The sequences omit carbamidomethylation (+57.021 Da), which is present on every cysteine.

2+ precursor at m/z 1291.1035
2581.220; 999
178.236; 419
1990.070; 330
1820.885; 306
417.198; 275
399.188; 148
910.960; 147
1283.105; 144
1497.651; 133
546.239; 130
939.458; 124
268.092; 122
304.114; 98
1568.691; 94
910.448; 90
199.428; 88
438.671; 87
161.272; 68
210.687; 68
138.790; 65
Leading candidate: [Acetyl]-SSSIEESPIINSDIEHDVTSSHR
Reliability: 60%
Neutral mass: 2580.192 Da
Labelled peaks:
2581.220; 999 (?)
178.236; 419 (?)
1990.070; 330 (?)
1820.885; 306 (?)
417.198; 275 (b4)
399.188; 148 (b4-18)
910.960; 147 (?)
1283.105; 144 (?)
1497.651; 133 (?)
546.239; 130 (b5)
939.458; 124 (?)
268.092; 122 (?)
304.114; 98 (b3)
1568.691; 94 (?)
910.448; 90 (y16^2+)
199.428; 88 (?)
438.671; 87 (?)
161.272; 68 (?)
210.687; 68 (?)
138.790; 65 (?)

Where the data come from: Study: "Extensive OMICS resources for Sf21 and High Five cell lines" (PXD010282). Species listed for the study: Spodoptera frugiperda and Trichoplusia ni. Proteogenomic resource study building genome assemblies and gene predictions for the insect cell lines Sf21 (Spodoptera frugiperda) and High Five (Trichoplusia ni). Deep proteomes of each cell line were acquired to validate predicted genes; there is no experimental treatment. The sample: strain: High Five; material: cells; extract: tryptic peptides, high pH reversed-phase prefractionated; method: MaxQuant Andromeda peak list, HCD FTMS. enzyme=trypsin. Processing: isotope clusters collapsed and converted to charge 1; other peaks left as measured.